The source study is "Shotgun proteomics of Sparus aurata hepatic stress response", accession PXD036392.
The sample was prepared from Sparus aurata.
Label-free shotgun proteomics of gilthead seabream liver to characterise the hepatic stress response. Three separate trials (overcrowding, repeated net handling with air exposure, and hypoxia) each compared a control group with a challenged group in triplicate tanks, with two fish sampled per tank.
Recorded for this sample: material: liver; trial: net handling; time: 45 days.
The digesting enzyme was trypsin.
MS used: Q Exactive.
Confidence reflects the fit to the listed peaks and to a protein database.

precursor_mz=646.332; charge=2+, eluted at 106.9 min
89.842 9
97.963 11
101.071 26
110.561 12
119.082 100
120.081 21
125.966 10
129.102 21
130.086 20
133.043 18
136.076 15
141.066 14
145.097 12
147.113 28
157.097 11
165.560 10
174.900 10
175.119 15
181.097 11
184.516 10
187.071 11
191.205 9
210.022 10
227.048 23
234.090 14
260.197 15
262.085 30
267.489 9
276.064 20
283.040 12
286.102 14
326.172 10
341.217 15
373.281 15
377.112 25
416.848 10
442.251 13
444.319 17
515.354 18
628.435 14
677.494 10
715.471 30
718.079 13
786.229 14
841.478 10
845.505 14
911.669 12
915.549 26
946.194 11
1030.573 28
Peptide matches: {"TC(+57.02)DAESLAALLK": "99%"}
Mods: carbamidomethylation on C2; Molecular formula: C54H94N14O20S; Monoisotopic mass: 1290.6490 Da; Cleavages seen: 9 of 11; Species: Sparus aurata
Ion assignments:
262.085: b2
715.471: y7
1030.573: y10
147.113: y1
915.549: y9
377.112: b3
129.102: y1-H2O
130.086: y1-NH3
133.043: imm. C(cam)
515.354: y5
444.319: y4
373.281: y3
260.197: y2
234.090: a2
628.435: y6